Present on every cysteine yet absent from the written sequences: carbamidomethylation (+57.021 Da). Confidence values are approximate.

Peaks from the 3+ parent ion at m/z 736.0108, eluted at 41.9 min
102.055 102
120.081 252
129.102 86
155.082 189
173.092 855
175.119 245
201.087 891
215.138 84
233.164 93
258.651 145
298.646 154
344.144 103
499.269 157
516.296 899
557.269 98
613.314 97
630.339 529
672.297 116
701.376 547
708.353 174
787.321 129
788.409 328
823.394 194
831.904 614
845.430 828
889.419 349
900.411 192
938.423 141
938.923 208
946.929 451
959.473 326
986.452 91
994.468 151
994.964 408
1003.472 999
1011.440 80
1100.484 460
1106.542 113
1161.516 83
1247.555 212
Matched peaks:
175.119	y(1)+ +R
516.296	y(4)+ +PLM
258.651	y(4)++
630.339	y(5)+ +N
701.376	y(6)+ +A
788.409	y(7)+ +S
845.430	y(8)+ +G
959.473	y(9)+ +N
1106.542	y(10)+ +F
831.904	y(15)++
889.419	y(16)++ +D
946.929	y(17)++ +D
1003.472	y(18)++ +L
201.087	b(2)+ +AE
1100.484	b(10)+
1247.555	b(11)+ +F
499.269	y(4)-NH3+
613.314	y(5)-NH3+
823.394	y(15)-NH3++
938.423	y(17)-NH3++
994.468	y(18)-H2O++
994.964	y(18)-NH3++
672.297	b(12)-H2O++
173.092	a(2)+
344.144	internal LDD
102.055	E immonium
120.081	F immonium
938.923	y(17)-NH3++ isotope
Possible identities:
1. AELDDLRGDDFNGSANPLMR [very high]
Mods: none
Theoretical neutral mass: 2205.0120 Da
Bonds covered: 12 of 19
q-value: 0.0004
From protein: Microtubule cross-linking factor 3 (MTCL3, Q5TF21)
Species: Homo sapiens
Neutral mass: 2205.011 Da
Order taken from the database: A1-E2, L6-D10, P17-M19

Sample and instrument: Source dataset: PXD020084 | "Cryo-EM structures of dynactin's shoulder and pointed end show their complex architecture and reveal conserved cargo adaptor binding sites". The sample was taken from Homo sapiens. Sample details: run type: fraction series; material: purified dynactin complex from brain; treatment: BS3 crosslinking; dose: 1.5 mM BS3; time: 2 hours crosslinking at 4 °C; extract: peptide size exclusion crosslink enrichment; fraction: SEC fraction 10. The protease used was trypsin. Source instrument: Orbitrap Fusion Lumos.